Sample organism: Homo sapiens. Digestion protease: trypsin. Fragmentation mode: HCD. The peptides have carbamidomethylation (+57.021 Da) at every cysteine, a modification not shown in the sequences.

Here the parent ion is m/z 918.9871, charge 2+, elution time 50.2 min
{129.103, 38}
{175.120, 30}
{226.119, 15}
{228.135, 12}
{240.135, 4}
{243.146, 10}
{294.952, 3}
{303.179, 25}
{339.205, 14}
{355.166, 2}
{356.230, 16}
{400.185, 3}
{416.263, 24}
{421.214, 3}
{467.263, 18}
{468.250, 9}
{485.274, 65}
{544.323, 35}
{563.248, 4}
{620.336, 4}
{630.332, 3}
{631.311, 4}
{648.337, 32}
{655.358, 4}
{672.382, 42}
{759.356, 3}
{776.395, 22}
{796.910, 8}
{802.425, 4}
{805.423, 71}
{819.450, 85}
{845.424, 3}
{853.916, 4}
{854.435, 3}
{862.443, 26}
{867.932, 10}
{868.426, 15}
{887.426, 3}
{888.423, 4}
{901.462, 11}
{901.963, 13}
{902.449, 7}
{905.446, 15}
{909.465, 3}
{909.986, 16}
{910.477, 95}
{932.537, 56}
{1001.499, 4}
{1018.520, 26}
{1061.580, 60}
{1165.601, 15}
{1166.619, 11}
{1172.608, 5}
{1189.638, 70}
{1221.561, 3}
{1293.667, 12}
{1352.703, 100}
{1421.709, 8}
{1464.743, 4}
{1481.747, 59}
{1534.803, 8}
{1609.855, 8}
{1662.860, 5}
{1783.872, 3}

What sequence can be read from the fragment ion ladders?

In neutral form, the 2+ precursor at m/z 918.9871 has a mass of 1835.960 Da.

y-ion series, C-terminus onward, starting at 19.018 (water plus a proton):
y1 175.120: +156.102 = R
y2 303.179: +128.059 = Q
y3 416.263: +113.084 = L/I
y4 544.323: +128.060 = Q
y5 672.382: +128.059 = Q
y6 819.450: +147.068 = F
y7 932.537: +113.087 = L/I
y8 1061.580: +129.043 = E
y9 1189.638: +128.058 = Q
y10 1352.703: +163.065 = Y
y11 1481.747: +129.044 = E
y12 1609.855: +128.108 = K
Step from the last y ion to MH+: 227.11 = possibly L/I + N, or Q + V (order not shown)

b ladder from the N-terminus, baseline proton = 1.007:
b2 228.135: +227.128 = possibly A + R, or L/I + N, or Q + V (order not shown)
b3 356.230: +128.095 = K
b4 485.274: +129.044 = E
b5 648.337: +163.063 = Y
b6 776.395: +128.058 = Q
b7 905.446: +129.051 = E
b8 1018.520: +113.074 = L/I
b9 1165.601: +147.081 = F
b11 1421.709: +256.108 = possibly Q + Q
b12 1534.803: +113.094 = L/I
b13 1662.860: +128.057 = Q
The last b ion falls 156.10 short of MH+ minus water, which corresponds to R

What the steps support is {227.128}KEYQELFQQLQR; they leave the rest open. Leu and Ile weigh the same, so both are written L.

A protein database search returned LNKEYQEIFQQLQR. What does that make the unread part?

The gap of 227.128 is LN, calculated 227.127.
The peptide's calculated mass is 1835.953 Da.

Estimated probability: 0.99
Marked peaks:
175.12: y1
303.18: y2
416.26: y3
544.32: y4
672.38: y5
819.45: y6
932.54: y7
1061.58: y8
1189.64: y9
1352.70: y10
1481.75: y11
1609.86: y12
805.42: y12^2
862.44: y13^2
228.14: b2
356.23: b3
485.27: b4
648.34: b5
776.40: b6
905.45: b7
1018.52: b8
1165.60: b9
1421.71: b11
1534.80: b12
1662.86: b13
655.36: y5-NH3
802.43: y6-NH3
1172.61: y9-NH3
796.91: y12-NH3^2
339.21: b3-NH3
467.26: b4-H2O
468.25: b4-NH3
630.33: b5-H2O
631.31: b5-NH3
887.43: b7-H2O
888.42: b7-NH3
1001.50: b8-NH3
909.99: precursor-H2O^2
910.48: precursor-NH3^2
243.15: int NK